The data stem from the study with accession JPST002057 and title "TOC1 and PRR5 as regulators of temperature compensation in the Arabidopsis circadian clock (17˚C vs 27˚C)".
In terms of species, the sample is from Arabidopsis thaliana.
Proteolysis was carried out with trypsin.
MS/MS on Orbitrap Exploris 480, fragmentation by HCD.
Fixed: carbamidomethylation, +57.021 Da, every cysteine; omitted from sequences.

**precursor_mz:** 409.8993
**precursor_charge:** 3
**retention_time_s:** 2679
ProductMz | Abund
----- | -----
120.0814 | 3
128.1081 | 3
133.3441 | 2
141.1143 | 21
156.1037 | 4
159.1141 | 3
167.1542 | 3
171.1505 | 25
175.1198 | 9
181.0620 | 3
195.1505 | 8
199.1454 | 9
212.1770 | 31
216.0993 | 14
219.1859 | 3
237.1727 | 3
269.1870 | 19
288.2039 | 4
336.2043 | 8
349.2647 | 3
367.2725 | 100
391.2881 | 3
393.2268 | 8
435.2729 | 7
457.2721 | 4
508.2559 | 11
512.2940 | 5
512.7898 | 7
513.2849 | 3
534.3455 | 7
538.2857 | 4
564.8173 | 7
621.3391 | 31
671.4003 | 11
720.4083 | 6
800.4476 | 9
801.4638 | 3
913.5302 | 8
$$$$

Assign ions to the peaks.
  175.1198 y1 +R
  288.2039 y2 +I
  435.2729 y3 +F
  534.3455 y4 +V
  671.4003 y5 +H
  336.2043 y5^2
  800.4476 y6 +E
  913.5302 y7 +L
  457.2721 y7^2
  564.8173 y9^2 +SQ
  512.2940 y8-H2O^2
  512.7898 y8-NH3^2
  159.1141 a2
  508.2559 QLEH internal
  120.0814 imm F

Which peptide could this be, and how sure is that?
1. VSQLEHVFIR, 99%

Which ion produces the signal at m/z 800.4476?
The m/z 800.4476 peak is y6, meaning the last 6 residues (EHVFIR), charge 1+.